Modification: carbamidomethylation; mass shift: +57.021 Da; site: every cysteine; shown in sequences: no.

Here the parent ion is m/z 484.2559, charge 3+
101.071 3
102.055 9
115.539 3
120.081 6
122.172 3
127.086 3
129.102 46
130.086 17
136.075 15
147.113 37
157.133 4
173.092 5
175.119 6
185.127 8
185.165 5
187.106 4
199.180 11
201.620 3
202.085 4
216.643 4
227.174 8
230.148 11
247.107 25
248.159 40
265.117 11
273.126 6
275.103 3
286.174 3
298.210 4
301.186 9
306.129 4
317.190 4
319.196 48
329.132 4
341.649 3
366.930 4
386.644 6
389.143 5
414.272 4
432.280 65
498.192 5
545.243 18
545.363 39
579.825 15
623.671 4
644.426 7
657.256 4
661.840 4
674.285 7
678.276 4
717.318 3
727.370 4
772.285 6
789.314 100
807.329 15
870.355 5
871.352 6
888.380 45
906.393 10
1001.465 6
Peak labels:
| m/z | ion |
|---|---|
| 102.055 | a1 |
| 129.102 | y1-H2O |
| 130.086 | y1-NH3 |
| 136.075 | imm Y |
| 147.113 | y1 |
| 157.133 | internal IA-CO |
| 173.092 | internal AT |
| 185.127 | internal IA |
| 199.180 | internal II-CO |
| 216.643 | y4 2+ |
| 227.174 | internal II |
| 230.148 | y2-H2O |
| 248.159 | y2 |
| 265.117 | a2 |
| 273.126 | b4-H2O 2+ |
| 275.103 | b2-H2O |
| 286.174 | internal IAT |
| 298.210 | internal IIA |
| 301.186 | y3-H2O |
| 319.196 | y3 |
| 389.143 | b3-H2O |
| 414.272 | y4-H2O |
| 432.280 | y4 |
| 545.243 | b4-H2O |
| 545.363 | y5 |
| 579.825 | y10 2+ |
| 644.426 | y6 |
| 674.285 | b5-H2O |
| 789.314 | b6-H2O |
| 807.329 | b6 |
| 888.380 | b7-H2O |
| 906.393 | b7 |
| 1001.465 | b8-H2O |
Peptide call: EYNREDVIIATK
Confidence: near certain
Precursor error: -0.3 ppm; Bonds covered: 7 of 11; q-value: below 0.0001; Protein match: IolS (BATR1942_17900, A0ABM5M2W5); Precursor neutral mass: 1449.746 Da; Order not shown by the fragments: E1-Y2, N3-D6

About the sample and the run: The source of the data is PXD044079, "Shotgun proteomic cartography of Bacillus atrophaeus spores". organism=Bacillus atrophaeus ATCC 9372. Recorded for this sample: strain: ATCC 9372; material: spores; extract: SDS-PAGE single band, trypsin digest. Cleavage enzyme: trypsin. Instrument for these spectra: Q Exactive HF.